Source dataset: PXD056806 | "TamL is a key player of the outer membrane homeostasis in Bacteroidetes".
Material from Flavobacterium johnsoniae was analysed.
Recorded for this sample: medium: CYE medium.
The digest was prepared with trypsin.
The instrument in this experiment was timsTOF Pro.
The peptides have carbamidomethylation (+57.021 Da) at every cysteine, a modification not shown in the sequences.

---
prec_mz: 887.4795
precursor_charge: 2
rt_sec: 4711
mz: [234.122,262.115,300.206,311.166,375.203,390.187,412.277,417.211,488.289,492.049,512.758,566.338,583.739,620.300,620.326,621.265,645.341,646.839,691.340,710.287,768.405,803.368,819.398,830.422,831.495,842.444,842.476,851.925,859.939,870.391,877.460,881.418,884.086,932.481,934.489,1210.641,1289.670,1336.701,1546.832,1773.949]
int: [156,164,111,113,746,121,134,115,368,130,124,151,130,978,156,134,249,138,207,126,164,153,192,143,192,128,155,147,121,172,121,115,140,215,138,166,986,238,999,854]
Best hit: GGLPIQYIIQAPNFDK
Confidence: 90%
Not ruled out: none in contention
PTMs: none
Molecular formula: C83H128N20O23
Error: -0.9 ppm
Matched intensity: 40%
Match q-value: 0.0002
Fragment assignments: 566.338 = b6, 620.300 = y5, 691.340 = y6, 819.398 = y7, 842.476 = b8, 932.481 = y8, 1336.701 = y11, 1546.832 = y13, 1773.949 = prec